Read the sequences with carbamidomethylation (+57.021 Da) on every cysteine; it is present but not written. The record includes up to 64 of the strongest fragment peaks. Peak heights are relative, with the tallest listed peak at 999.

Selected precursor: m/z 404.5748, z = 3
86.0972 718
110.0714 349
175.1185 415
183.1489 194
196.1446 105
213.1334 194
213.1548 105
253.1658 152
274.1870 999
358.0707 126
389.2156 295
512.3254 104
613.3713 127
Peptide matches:
  LRIETPIDVR, probability 99%
Modified residues: none; Elemental formula: C53H94N16O16; Error: -0.7 ppm; Share of listed intensity explained: 72%; Bond coverage: 5 of 9; Precursor neutral mass: 1210.703 Da; Order not shown by the fragments: L1-E4, P6-I7
Annotated peaks: imm L/I at 86.10 | y1 at 175.12 | b2-17 at 253.17 | y2 at 274.19 | y3 at 389.22 | b4 at 512.33 | b5 at 613.37

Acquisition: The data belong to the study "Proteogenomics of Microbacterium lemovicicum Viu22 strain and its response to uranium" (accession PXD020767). Sample organism: Microbacterium sp. LEw-1055. Sample details: strain: Viu22. Enzyme: trypsin. Measured on Q Exactive HF.